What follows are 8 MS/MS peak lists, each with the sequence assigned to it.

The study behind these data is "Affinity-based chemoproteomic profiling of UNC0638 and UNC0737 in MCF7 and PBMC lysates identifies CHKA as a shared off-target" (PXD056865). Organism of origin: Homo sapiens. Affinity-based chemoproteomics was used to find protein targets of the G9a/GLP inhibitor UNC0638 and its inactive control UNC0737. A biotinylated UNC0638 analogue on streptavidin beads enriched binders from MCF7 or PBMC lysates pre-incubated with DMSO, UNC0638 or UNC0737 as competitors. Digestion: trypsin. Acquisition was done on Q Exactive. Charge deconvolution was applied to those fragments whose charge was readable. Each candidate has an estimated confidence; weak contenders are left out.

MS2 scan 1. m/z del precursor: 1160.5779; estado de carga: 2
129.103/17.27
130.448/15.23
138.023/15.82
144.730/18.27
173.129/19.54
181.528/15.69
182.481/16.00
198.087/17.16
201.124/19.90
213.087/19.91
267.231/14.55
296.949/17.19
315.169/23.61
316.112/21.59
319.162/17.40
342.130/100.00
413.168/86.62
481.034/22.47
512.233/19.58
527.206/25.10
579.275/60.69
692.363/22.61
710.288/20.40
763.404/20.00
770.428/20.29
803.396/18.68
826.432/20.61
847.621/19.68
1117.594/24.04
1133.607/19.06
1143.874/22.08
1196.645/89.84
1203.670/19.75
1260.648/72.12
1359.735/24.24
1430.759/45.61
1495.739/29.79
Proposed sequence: SINPDEAVAYGAAVQAAILM(ox)GDK, fairly high
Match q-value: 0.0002; Order not shown by the fragments: S1-I2, P4-Y10, G11-A16, L19-M20, G21-K23
Interpreted peaks: 129.10: y1-H2O, 173.13: a2, 201.12: b2, 315.17: b3, 316.11: int DEA, 319.16: y3, 342.13: int PDE, 413.17: int PDEA, 512.23: int PDEAV, 579.28: y5, 692.36: y6, 710.29: b7-NH3, 763.40: y7, 1260.65: y13, 1359.74: y14-CH4SO, 1430.76: y15-CH4SO

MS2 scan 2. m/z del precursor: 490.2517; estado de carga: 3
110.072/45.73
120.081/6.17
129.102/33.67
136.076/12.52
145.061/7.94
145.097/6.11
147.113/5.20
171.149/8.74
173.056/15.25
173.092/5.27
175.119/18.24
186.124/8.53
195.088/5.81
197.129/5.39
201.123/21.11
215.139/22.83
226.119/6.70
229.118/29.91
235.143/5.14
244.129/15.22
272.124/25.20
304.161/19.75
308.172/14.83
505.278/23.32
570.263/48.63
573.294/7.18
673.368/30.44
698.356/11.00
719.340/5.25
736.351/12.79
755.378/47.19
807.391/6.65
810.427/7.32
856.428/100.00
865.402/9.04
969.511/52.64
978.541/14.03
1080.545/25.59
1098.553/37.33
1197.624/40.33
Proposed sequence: DGVVEITGKHEER, high
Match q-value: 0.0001; Protein's organism: Homo sapiens; Order not shown by the fragments: D1-G2, H10-E11
Interpreted peaks: 110.07: Imm-H, 145.06: a2, 173.06: b2, 175.12: y1, 186.12: int GK, 197.13: int IT-H2O, 201.12: int VE-CO, 215.14: int IT, 229.12: int VE, 244.13: a3, 272.12: b3, 304.16: y2, 570.26: y4, 698.36: y5, 755.38: y6, 856.43: y7, 969.51: y8, 1080.55: y9-H2O, 1098.55: y9, 1197.62: y10

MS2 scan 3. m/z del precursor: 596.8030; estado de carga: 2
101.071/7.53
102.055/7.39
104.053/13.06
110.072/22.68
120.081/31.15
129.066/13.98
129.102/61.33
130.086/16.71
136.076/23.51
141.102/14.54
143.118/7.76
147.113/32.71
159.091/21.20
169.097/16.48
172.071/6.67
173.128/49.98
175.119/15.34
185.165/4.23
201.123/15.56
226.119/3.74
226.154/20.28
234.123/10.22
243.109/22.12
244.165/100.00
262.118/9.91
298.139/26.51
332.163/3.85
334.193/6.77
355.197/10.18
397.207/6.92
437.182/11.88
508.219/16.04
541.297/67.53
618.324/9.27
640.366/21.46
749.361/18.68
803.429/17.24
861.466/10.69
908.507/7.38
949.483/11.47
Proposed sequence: AGNFYVPAEPK, high
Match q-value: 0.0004; Protein's organism: Homo sapiens; Order not shown by the fragments: A1-G2, A8-E9
Interpreted peaks: 101.07: a2, 102.06: Imm-E, 120.08: Imm-F, 129.07: b2, 129.10: y1-H2O, 130.09: y1-NH3, 136.08: Imm-Y, 141.10: int PA-CO, 147.11: y1, 169.10: int PA, 172.07: int GN, 226.15: y2-H2O, 234.12: int NF-CO, 243.11: b3, 244.17: y2, 262.12: int NF, 298.14: int PAE, 355.20: y3-H2O, 397.21: int VPAE, 541.30: y5, 640.37: y6, 749.36: b7, 803.43: y7

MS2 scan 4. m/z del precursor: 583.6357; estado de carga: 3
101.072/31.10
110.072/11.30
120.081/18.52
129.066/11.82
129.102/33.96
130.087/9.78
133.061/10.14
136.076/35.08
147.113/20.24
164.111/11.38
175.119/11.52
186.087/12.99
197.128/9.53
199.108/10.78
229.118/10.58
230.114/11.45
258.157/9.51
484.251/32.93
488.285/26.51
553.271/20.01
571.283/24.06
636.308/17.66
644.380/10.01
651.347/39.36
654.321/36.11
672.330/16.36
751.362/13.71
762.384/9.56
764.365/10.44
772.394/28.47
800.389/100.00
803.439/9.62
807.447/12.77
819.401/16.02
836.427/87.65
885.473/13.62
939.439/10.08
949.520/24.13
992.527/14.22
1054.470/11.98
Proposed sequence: RTPESTQIGQYGNGLK, high
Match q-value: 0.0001; Protein's organism: Homo sapiens; Order not shown by the fragments: R1-T2, P3-E4, G9-Q10, G12-L15
Interpreted peaks: 101.07: Imm-Q, 129.10: y1-H2O, 130.09: y1-NH3, 136.08: Imm-Y, 147.11: y1, 186.09: int GQ, 199.11: int TP, 230.11: int TQ, 258.16: b2, 484.25: b4, 488.29: y5, 553.27: b5-H2O, 571.28: b5, 651.35: y6, 654.32: b6-H2O, 672.33: b6, 762.38: y7-NH3, 772.39: a7, 800.39: b7, 819.40: y8-NH3, 836.43: y8

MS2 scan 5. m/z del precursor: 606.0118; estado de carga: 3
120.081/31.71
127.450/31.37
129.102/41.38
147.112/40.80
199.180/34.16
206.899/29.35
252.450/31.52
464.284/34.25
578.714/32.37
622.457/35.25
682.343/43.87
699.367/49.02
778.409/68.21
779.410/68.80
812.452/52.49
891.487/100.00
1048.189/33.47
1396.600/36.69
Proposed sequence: DLKLDNLLLDAQGFLK, fairly high
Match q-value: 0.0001; Protein's organism: Homo sapiens; Order not shown by the fragments: D1-N6, D10-Q12, G13-L15
Interpreted peaks: 120.08: Imm-F, 129.10: y1-H2O, 147.11: y1, 464.28: y4, 682.34: b6-NH3, 699.37: b6, 778.41: y7, 779.41: y7 M+1, 812.45: b7, 891.49: y8

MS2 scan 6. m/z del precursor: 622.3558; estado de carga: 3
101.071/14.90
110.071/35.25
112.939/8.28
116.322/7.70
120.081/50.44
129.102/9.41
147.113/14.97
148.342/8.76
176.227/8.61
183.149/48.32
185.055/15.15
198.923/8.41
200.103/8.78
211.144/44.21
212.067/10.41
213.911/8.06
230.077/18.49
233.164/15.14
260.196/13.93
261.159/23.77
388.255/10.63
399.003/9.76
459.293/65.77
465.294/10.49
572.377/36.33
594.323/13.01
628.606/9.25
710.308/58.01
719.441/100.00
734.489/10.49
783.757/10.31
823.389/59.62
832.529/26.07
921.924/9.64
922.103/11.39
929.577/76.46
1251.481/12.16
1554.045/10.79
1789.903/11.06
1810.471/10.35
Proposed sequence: DNTIEHLLPLFLAQLK, high
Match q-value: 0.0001; Protein's organism: Homo sapiens; Order not shown by the fragments: D1-N2, T3-H6
Interpreted peaks: 101.07: Imm-Q, 110.07: Imm-H, 120.08: Imm-F, 129.10: y1-H2O, 147.11: y1, 183.15: int LP-CO, 200.10: int AQ, 211.14: int LP, 212.07: b2-H2O, 230.08: b2, 233.16: int LF-CO, 260.20: y2, 261.16: int LF, 388.26: y3, 459.29: y4, 465.29: y8 2+, 572.38: y5, 710.31: b6, 719.44: y6, 823.39: b7, 832.53: y7, 929.58: y8

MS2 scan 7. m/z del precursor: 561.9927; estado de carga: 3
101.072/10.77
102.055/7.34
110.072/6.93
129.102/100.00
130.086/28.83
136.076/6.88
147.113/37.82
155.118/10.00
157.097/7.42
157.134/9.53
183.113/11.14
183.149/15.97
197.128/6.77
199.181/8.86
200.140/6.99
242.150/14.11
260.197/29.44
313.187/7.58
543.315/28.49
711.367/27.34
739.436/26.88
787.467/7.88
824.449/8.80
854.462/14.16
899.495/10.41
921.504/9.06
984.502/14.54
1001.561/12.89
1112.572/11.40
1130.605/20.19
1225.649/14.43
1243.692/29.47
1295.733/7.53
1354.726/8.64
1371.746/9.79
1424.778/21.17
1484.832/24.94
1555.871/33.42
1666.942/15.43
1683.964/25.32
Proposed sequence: KALQLEVDRLEELK, high
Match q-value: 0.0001; Protein's organism: Homo sapiens; Order not shown by the fragments: V7-D8, R9-E11
Interpreted peaks: 101.07: Imm-Q, 102.06: Imm-E, 129.10: y1-H2O, 130.09: y1-NH3, 147.11: y1, 183.11: b2-NH3, 200.14: b2, 242.15: int LQ, 260.20: y2, 313.19: int ALQ, 787.47: y6, 1001.56: y8, 1130.61: y9, 1243.69: y10, 1295.73: b11, 1354.73: y11-NH3, 1371.75: y11, 1424.78: b12, 1484.83: y12, 1555.87: y13, 1683.96: p

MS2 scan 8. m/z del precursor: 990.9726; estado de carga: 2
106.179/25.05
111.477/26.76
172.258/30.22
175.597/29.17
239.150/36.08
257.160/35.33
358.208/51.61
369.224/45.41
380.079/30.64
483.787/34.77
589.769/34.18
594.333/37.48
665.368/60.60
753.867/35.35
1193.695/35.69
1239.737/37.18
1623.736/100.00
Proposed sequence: QKTPGNGDGGSTSEAPQPPR, fairly high
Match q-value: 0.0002; Protein's organism: Homo sapiens; Order not shown by the fragments: Q1-K2, P4-E14, P16-Q17, P18-R20
Interpreted peaks: 239.15: b2-H2O, 257.16: b2, 358.21: b3, 369.22: y3, 594.33: y5, 665.37: y6, 1623.74: y17